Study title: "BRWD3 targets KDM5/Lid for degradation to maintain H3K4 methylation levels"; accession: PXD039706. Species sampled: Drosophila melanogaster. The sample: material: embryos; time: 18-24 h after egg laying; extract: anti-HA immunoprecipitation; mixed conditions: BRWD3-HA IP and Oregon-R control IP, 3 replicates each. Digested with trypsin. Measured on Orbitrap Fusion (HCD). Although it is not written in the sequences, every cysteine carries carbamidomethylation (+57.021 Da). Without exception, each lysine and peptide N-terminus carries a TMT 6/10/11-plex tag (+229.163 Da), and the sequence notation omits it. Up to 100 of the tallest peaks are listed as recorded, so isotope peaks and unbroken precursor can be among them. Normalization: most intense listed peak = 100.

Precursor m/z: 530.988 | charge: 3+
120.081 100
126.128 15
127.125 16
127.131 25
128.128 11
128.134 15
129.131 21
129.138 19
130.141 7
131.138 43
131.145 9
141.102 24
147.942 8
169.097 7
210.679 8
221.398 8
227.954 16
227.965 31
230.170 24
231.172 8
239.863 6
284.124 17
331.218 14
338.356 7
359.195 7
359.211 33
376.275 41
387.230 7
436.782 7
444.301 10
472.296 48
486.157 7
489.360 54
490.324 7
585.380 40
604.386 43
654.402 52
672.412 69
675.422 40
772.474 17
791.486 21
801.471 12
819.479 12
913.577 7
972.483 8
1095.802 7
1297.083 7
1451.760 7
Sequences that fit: {"ELISFPADLK": 0.99}
Modifications: only the fixed ones | Matched intensity: 85% | Backbone bonds with an ion: 9 of 9 | From protein: non-specific serine/threonine protein kinase (sti, M9PI41) | Neutral mass: 1589.942 Da | Residues whose order the peaks leave open: none
Marked peaks: 376.275 is y1 +K | 489.360 is y2 +L | 604.386 is y3 +D | 675.422 is y4 +A | 772.474 is y5 +P | 359.211 is b1 +E | 472.296 is b2 +L | 585.380 is b3 +I | 672.412 is b4 +S | 819.479 is b5 +F | 654.402 is b4-H2O | 801.471 is b5-H2O | 331.218 is a1 | 444.301 is a2 | 791.486 is a5 | 141.102 is int PA-CO | 169.097 is int PA | 284.124 is int PAD | 120.081 is imm. F | 230.170 is cleaved tag | 126.128 is reporter ion | 127.125 is reporter ion | 127.131 is reporter ion | 128.128 is reporter ion | 128.134 is reporter ion | 129.131 is reporter ion | 129.138 is reporter ion | 130.141 is reporter ion | 131.138 is reporter ion | 131.145 is reporter ion | 231.172 is cleaved tag M+1